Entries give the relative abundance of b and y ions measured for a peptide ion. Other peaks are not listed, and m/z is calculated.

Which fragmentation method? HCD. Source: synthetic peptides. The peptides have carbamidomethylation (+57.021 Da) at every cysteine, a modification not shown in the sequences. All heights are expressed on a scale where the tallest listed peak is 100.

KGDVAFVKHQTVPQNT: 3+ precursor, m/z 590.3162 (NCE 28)
120.066 [12] [y1] 186.124 [2] [b2] 234.108 [21] [y2] 301.151 [5] [b3] 362.167 [2] [y3] 400.219 [4] [b4] 459.220 [36] [y4] 471.256 [5] [b5]
491.777 [2] [b9(2+)] 555.806 [6] [b10(2+)] 558.288 [3] [y5] 606.330 [11] [b11(2+)] 618.325 [5] [b6] 655.864 [100] [b12(2+)] 704.391 [7] [b13(2+)] 717.393 [8] [b7]
768.420 [42] [b14(2+)] 820.923 [2] [y15(2+)] 825.442 [9] [b15(2+)] 845.488 [2] [b8] 982.547 [1] [b9] 1052.548 [1] [y9] 1110.605 [1] [b10] 1211.653 [1] [b11]
1310.722 [4] [b12]

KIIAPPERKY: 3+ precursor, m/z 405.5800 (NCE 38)
182.081 [2] [y1] 233.642 [1] [y3(2+)] 242.186 [3] [b2] 310.176 [3] [y2] 346.690 [11] [y5(2+)] 355.270 [5] [b3] 395.216 [30] [y6(2+)] 426.307 [16] [b4]
430.735 [1] [y7(2+)] 466.277 [11] [y3] 523.360 [1] [b5] 595.320 [14] [y4] 692.373 [100] [y5] 789.425 [29] [y6] 860.462 [14] [y7] 973.547 [2] [y8]

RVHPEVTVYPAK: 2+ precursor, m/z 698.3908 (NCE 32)
147.113 [31] [y1] 218.150 [13] [y2] 315.203 [100] [y3] 359.703 [8] [b6(2+)] 393.236 [11] [b3] 410.227 [18] [b7(2+)] 459.761 [14] [b8(2+)] 478.266 [26] [y4]
541.293 [7] [b9(2+)] 619.331 [6] [b5] 819.447 [8] [b7] 918.516 [37] [b8] 1003.546 [6] [y9] 1081.579 [84] [b9] 1249.669 [7] [b11]

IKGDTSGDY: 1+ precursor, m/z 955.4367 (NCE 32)
182.081 [8] [y1] 242.186 [24] [b2] 297.108 [15] [y2] 354.130 [7] [y3] 414.235 [63] [b4] 441.162 [26] [y4] 515.282 [31] [b5] 542.209 [23] [y5]
602.314 [28] [b6] 659.336 [14] [b7] 714.258 [26] [y7] 774.363 [89] [b8] 842.353 [100] [y8]

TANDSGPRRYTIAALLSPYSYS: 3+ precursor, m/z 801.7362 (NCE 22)
106.050 [1] [y1] 173.092 [1] [b2] 269.113 [29] [y2] 356.145 [8] [y3] 616.261 [21] [y5] 666.836 [1] [b12(2+)] 702.355 [2] [b13(2+)] 703.293 [8] [y6]
737.873 [4] [b14(2+)] 794.416 [11] [b15(2+)] 850.958 [36] [b16(2+)] 894.474 [100] [b17(2+)] 1024.532 [41] [b19(2+)] 1059.037 [50] [y19(2+)] 1068.048 [69] [b20(2+)] 1116.058 [1] [y20(2+)]
1149.579 [4] [b21(2+)]

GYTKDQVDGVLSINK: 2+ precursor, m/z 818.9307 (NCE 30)
147.113 [36] [y1] 221.092 [25] [b2] 261.156 [100] [y2] 322.140 [17] [b3] 374.240 [28] [y3] 461.272 [71] [y4] 565.262 [43] [b5] 574.356 [54] [y5]
658.364 [41] [y12(2+)] 693.320 [27] [b6] 708.888 [56] [y13(2+)] 730.446 [58] [y7] 792.389 [28] [b7] 845.473 [56] [y8] 907.416 [25] [b8] 944.541 [40] [y9]
964.437 [15] [b9] 1063.505 [28] [b10] 1072.600 [27] [y10] 1176.589 [15] [b11] 1187.627 [83] [y11] 1263.622 [16] [b12] 1315.722 [7] [y12] 1416.769 [8] [y13]

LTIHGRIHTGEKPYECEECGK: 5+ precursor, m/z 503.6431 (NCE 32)
147.113 [44] [y1] 204.134 [40] [y2] 215.139 [41] [b2] 364.165 [68] [y3] 493.208 [35] [y4] 586.223 [21] [y9(2+)] 683.975 [78] [y17(3+)] 729.662 [100] [y18(3+)]
782.281 [23] [y6] 1171.439 [19] [y9]

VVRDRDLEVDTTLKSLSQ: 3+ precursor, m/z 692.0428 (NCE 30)
147.076 [54] [y1] 199.144 [2] [b2] 234.108 [98] [y2] 313.690 [3] [b5(2+)] 347.193 [7] [y3] 355.245 [3] [b3] 371.204 [53] [b6(2+)] 427.746 [3] [b7(2+)]
434.225 [9] [y4] 470.272 [11] [b4] 492.267 [16] [b8(2+)] 541.801 [5] [b9(2+)] 562.320 [11] [y5] 599.315 [100] [b10(2+)] 626.373 [2] [b5] 649.839 [8] [b11(2+)]
675.404 [5] [y6] 700.362 [45] [b12(2+)] 741.400 [5] [b6] 756.904 [96] [b13(2+)] 776.451 [3] [y7] 802.928 [4] [y14(2+)] 820.952 [79] [b14(2+)] 860.442 [2] [y15(2+)]
864.468 [26] [b15(2+)] 877.499 [11] [y8] 921.010 [25] [b16(2+)] 964.526 [13] [b17(2+)] 992.526 [3] [y9] 1091.594 [2] [y10] 1197.622 [4] [b10] 1220.637 [2] [y11]
1333.721 [3] [y12]

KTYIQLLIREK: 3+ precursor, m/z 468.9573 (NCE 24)
147.113 [8] [y1] 216.632 [1] [y3(2+)] 230.150 [4] [b2] 253.652 [1] [b4(2+)] 273.174 [6] [y4(2+)] 276.155 [2] [y2] 317.682 [25] [b5(2+)] 329.716 [19] [y5(2+)]
374.224 [8] [b6(2+)] 386.258 [11] [y6(2+)] 393.213 [5] [b3] 430.766 [2] [b7(2+)] 432.257 [14] [y3] 450.287 [11] [y7(2+)] 506.297 [22] [b4] 506.829 [10] [y8(2+)]
545.341 [60] [y4] 565.358 [2] [b9(2+)] 588.361 [35] [y9(2+)] 629.880 [15] [b10(2+)] 634.356 [23] [b5] 638.885 [100] [y10(2+)] 658.425 [38] [y5] 747.440 [19] [b6]
771.509 [19] [y6] 860.524 [3] [b7] 899.567 [4] [y7] 1012.651 [2] [y8]

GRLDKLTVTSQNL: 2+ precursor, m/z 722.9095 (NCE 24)
132.102 [3] [y1] 214.130 [4] [b2] 246.145 [30] [y2] 374.203 [16] [y3] 442.241 [22] [b4] 461.235 [21] [y4] 492.795 [3] [b9(2+)] 536.311 [3] [b10(2+)]
562.283 [37] [y5] 570.336 [14] [b5] 600.341 [44] [b11(2+)] 657.362 [100] [b12(2+)] 661.352 [12] [y6] 683.420 [32] [b6] 762.399 [16] [y7] 784.468 [23] [b7]
875.483 [4] [y8] 883.536 [60] [b8] 984.584 [30] [b9] 1003.578 [10] [y9] 1071.616 [19] [b10] 1199.674 [22] [b11] 1231.689 [3] [y11]

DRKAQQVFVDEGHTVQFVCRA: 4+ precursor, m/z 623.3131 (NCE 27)
272.135 [6] [b2] 300.167 [10] [b5(2+)] 364.196 [10] [b6(2+)] 390.695 [3] [y6(2+)] 400.230 [25] [b3] 406.187 [14] [y3] 413.730 [63] [b7(2+)] 471.267 [3] [b4]
487.264 [30] [b8(2+)] 504.251 [32] [b13(3+)] 505.255 [18] [y4] 536.799 [12] [b9(2+)] 537.934 [40] [b14(3+)] 559.282 [12] [y9(2+)] 570.957 [17] [b15(3+)] 587.793 [19] [y10(2+)]
594.312 [41] [b10(2+)] 599.326 [14] [b5] 613.643 [24] [b16(3+)] 652.314 [58] [y11(2+)] 652.324 [58] [y5] 658.833 [12] [b11(2+)] 687.344 [10] [b12(2+)] 709.828 [46] [y12(2+)]
727.385 [11] [b6] 755.873 [8] [b13(2+)] 759.362 [58] [y13(2+)] 780.382 [51] [y6] 826.453 [13] [b7] 832.896 [100] [y14(2+)] 879.451 [23] [y7] 882.430 [21] [y15(2+)]
919.961 [5] [b16(2+)] 980.498 [19] [y8]